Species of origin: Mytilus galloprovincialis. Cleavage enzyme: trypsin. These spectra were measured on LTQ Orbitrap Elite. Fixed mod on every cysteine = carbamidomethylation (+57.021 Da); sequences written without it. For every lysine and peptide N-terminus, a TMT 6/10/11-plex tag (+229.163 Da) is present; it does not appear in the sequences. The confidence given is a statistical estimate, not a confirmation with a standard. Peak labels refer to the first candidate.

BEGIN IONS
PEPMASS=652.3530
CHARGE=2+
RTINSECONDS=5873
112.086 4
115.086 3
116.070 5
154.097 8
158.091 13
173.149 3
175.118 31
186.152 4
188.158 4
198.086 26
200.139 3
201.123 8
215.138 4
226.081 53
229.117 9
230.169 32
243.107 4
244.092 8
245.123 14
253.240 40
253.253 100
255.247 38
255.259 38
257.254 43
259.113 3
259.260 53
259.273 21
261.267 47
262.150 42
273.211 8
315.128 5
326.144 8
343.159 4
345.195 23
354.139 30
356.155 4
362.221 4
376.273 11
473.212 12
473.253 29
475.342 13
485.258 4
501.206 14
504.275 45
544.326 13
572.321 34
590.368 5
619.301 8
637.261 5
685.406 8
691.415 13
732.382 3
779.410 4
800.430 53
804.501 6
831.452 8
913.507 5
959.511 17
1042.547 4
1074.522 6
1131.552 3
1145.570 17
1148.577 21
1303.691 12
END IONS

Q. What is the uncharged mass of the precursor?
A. Subtract 1.00728 from the m/z and multiply the result by 2: 1302.691 Da.

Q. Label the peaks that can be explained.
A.
175.118 → y1 +R
262.150 → y2 +S
504.275 → y4 +LE
619.301 → y5 +D
732.382 → y6 +I
831.452 → y7 +V
959.511 → y8 +Q
345.195 → b1 +D
473.253 → b2 +Q
572.321 → b3 +V
685.406 → b4 +I
800.430 → b5 +D
913.507 → b6 +L
1042.547 → b7 +E
158.091 → y1-NH3
245.123 → y2-NH3
544.326 → a3
1303.691 → prec
112.086 → imm(R-NH3)
230.169 → whole tag

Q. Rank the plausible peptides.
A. DQVIDLESR
Reliability: firm, 99%

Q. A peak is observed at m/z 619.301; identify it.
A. Identity of m/z 619.301: y5 - the last 5 residues (DLESR), charge 1+.

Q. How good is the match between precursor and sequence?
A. Theory gives m/z 652.3564; the error is then -5.2 ppm.

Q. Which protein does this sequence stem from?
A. Dynein heavy chain, axonemal (MGAL_10B063050, A0A8B6DPS1), residues 771 to 779 (not unique: other genes encoding it, 2).